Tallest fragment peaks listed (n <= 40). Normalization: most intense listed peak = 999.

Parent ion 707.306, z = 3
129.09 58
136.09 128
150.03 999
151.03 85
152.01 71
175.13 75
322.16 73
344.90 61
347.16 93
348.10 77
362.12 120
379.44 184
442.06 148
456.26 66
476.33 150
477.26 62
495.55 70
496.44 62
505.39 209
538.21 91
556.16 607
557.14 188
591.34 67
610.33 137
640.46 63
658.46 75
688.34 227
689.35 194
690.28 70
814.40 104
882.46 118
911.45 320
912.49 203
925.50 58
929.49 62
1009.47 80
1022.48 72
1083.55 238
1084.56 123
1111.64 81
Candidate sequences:
1) EERPGAAGGGASAPGS(ph)PDETAR	very strong
Formula: C81H131N28O37P
Calculated mass: 2118.8968 Da
Intensity explained: 50%
Bond coverage: 8 of 21
Source protein: Protocadherin-8 (Pcdh8, Q7TSK3)
Protein positions: 787-808
Organism: Mus musculus
Observed mass: 2118.896 Da
Marked peaks:
175.13: y1
344.90: y6 2+
347.16: y3
379.44: y7-H3PO4 2+
442.06: b10 2+
456.26: y9-H3PO4 2+
476.33: y4
505.39: y9 2+
556.16: b13 2+
591.34: y5
640.46: b6
688.34: y6
814.40: y8-H3PO4
882.46: b10
911.45: y9-H3PO4
1009.47: y9
1022.48: b12-H2O
1083.55: a13
1111.64: b13

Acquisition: Derived from Mus musculus. The instrument in this experiment was Orbitrap Fusion Lumos. The fragment scans are low resolution (about ±0.5 m/z).